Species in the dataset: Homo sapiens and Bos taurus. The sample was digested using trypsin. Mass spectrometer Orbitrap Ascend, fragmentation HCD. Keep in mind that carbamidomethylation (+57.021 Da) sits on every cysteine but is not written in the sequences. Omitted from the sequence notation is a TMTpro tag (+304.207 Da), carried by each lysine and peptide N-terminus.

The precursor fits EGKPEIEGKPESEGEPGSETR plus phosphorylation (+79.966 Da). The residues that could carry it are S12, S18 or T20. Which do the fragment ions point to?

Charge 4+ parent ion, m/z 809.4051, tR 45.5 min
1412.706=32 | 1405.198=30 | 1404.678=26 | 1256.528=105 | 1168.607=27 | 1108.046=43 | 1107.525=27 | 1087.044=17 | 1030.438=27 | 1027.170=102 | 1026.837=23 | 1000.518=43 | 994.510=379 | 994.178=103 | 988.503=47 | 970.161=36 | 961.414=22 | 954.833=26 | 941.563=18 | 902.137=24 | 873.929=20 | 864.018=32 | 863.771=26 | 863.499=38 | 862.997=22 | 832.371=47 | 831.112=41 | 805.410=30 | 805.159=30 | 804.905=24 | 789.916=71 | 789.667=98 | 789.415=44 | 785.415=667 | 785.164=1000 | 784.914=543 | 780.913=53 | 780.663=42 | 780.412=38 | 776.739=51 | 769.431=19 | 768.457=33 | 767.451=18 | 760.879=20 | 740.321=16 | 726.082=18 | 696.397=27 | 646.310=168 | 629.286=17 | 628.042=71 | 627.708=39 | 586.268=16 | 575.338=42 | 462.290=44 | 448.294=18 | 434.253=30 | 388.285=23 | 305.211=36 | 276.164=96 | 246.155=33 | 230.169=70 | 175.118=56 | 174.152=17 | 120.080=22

Supporting ion data: y6 at 646.310, y8 at 832.371 and b15 3+ at 863.771. Fit: S12, not S18. Judged by y2 at 276.164, y6 at 646.310 and y8 at 832.371, the fit is to S12 and not to T20. S12 carries the modification: EGKPEIEGKPES[Phospho]EGEPGSETR.

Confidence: near certain, 99%
Annotated peaks:
* 175.118 = y1 +R
* 276.164 = y2 +T
* 646.310 = y6
* 832.371 = y8 +GE
* 961.414 = y9 +E
* 434.253 = b1 +E
* 462.290 = b3 2+ +GK
* 575.338 = b5 2+ +PE
* 696.397 = b7 2+ +IE
* 627.708 = b9 3+ +GK
* 863.771 = b15 3+
* 629.286 = y6-NH3
* 1030.438 = y10-H3PO4
* 1256.528 = y12-H3PO4
* 784.914 = prec-H3PO4 4+
* 804.905 = prec-H2O 4+
* 805.159 = prec-NH3 4+
* 305.211 = whole tag
* 628.042 = b9 3+ iso1
* 785.164 = prec-H3PO4 4+ iso1
* 785.415 = prec-H3PO4 4+ iso2
* 805.410 = prec-NH3 4+ iso1